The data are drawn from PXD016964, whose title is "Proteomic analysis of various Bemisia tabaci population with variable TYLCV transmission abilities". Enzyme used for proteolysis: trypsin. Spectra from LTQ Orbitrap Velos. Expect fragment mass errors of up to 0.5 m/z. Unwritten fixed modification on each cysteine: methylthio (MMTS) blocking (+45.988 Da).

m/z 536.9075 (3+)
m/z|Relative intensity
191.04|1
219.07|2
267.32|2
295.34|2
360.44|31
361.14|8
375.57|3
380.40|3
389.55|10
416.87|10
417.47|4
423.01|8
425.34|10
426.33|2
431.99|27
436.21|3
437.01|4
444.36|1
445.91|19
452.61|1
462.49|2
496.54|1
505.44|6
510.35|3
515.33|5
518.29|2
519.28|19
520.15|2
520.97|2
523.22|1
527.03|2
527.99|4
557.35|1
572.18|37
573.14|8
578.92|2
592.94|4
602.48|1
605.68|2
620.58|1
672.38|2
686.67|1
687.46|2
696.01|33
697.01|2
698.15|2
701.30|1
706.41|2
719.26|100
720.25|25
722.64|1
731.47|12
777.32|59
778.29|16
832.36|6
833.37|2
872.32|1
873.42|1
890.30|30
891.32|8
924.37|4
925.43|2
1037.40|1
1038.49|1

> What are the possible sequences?
FADKEDAIFFCEK
Estimated probability: 0.99
Other contenders: none

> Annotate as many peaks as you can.
219.07 (b2), 360.44 (y5++), 389.55 (b7++), 416.87 (y6++), 445.91 (b8++), 519.28 (b9++), 572.18 (y4), 573.14 (y4 M+1), 592.94 (b10++), 696.01 (y11++), 719.26 (y5), 720.25 (y5 M+1), 731.47 (y12++), 777.32 (b7), 778.29 (b7 M+1), 832.36 (y6), 833.37 (y6 M+1), 890.30 (b8), 891.32 (b8 M+1)

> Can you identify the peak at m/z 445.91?
mz=445.91; ion=b8++; description=the first 8 residues (FADKEDAI), charge 2+

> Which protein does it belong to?
NADH dehydrogenase [ubiquinone] iron-sulfur protein 4, mitochondrial (BEMITA_LOCUS2985, A0A9P0A5F4), residues 138 to 150.